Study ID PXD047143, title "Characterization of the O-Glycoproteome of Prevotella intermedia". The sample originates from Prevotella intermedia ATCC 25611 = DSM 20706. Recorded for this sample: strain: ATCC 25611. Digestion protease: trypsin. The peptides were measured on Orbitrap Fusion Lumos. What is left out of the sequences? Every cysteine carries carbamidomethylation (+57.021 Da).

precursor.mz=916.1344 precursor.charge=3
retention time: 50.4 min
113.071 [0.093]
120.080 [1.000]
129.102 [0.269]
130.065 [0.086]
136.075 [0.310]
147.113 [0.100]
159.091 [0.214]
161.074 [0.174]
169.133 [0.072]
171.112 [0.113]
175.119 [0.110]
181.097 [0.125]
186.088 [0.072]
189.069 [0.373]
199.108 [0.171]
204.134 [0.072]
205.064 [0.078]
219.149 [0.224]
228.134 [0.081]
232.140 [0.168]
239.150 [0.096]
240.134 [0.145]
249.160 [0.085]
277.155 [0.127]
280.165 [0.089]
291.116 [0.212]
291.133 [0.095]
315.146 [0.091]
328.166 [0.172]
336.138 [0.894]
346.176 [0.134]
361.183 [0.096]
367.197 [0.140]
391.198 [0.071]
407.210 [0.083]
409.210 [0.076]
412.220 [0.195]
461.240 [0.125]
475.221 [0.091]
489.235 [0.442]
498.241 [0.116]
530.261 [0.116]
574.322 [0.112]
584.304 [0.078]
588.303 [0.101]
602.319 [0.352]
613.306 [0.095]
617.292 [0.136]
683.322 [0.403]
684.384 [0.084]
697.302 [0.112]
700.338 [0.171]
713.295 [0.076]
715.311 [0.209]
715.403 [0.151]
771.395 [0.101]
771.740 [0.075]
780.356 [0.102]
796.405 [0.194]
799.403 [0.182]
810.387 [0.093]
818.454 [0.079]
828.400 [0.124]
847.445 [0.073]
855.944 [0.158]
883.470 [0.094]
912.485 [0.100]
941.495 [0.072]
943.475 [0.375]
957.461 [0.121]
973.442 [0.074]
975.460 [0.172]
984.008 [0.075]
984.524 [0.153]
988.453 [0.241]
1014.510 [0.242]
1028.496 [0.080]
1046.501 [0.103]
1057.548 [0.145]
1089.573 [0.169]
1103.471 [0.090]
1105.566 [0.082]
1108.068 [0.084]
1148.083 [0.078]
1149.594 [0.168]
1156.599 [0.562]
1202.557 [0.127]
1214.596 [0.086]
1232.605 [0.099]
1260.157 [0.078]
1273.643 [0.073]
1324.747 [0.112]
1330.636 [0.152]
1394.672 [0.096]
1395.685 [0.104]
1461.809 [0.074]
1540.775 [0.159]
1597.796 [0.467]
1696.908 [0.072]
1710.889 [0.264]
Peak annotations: 147.113 y1+ | 204.134 y2+ | 367.197 y3+ | 530.261 y4+ | 617.292 y5+ | 780.356 y6+ | 988.453 y8+ | 1103.471 y9+ | 1202.557 y10+ | 1330.636 y11+ | 1540.775 y13+ | 1597.796 y14+ | 799.403 y14++ | 1710.889 y15+ | 855.944 y15++ | 912.485 y16++ | 1057.548 y18++ | 1108.068 y19++ | 1156.599 y20++ | 189.069 b2+ | 336.138 b3+ | 1149.594 b10+ | 129.102 y1-H2O+ | 1148.083 y20-NH3++ | 161.074 a2+ | 171.112 internal IG | 181.097 internal PT-H2O | 199.108 internal PT | 291.133 internal FE[Methyl] | 328.166 internal PTF-H2O | 346.176 internal PTF | 489.235 internal PTFE[Methyl] | 602.319 internal PTFE[Methyl]I | 715.403 internal PTFE[Methyl]II | 120.080 immonium F | 136.075 immonium Y
Suggested sequence: GMFVPTFE[Methyl]IIGPIKVDHAYSYYGK (fairly confident, 90%)
Molecular formula: C132H192N28O34S
Calculated monoisotopic mass: 2745.3876 Da
Precursor mass error: -2.3 ppm
Share of listed intensity explained: 52%
Backbone bonds with an ion: 19 of 23
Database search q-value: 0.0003